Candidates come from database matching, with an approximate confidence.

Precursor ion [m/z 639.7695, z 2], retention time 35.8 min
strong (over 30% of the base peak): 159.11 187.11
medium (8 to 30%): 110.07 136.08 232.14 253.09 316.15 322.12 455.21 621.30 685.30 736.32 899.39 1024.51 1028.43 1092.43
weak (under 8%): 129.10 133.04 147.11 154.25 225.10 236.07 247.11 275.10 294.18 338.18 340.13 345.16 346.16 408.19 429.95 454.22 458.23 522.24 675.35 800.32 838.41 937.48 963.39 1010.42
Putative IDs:
* SVEYDYNNM[Oxidation]K | 99%
Formula: C54H79N13O21S | Monoisotopic mass: 1277.5234 Da | Backbone bonds with an ion: 7 of 9 | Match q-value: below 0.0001 | Measured neutral mass: 1277.524 Da | Residues the ladder does not order: S1-V2, N8-M9
Labelled peaks:
129.10  y1-H2O
136.08  Y immonium
147.11  y1
159.11  a2
187.11  b2
316.15  b3
408.19  y3
522.24  y4
621.30  y5-CH4SO
685.30  y5
736.32  y6-CH4SO
800.32  y6
899.39  y7-CH4SO
963.39  y7
1028.43  y8-CH4SO
1092.43  y8
Apparently also in the isolation window: DHSVYLTNDGR [z=2] - y2 232.14, b2 253.09, b3 340.13, y6 675.35, y7 838.41, y8 937.48, y9 1024.51

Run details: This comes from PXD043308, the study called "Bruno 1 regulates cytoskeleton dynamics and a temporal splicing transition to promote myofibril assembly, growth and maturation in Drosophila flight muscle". The specimen is from Drosophila melanogaster. Experimental condition: material: flight muscle. Peptides were produced with trypsin as the protease. Spectra from Q Exactive HF, fragmentation method HCD.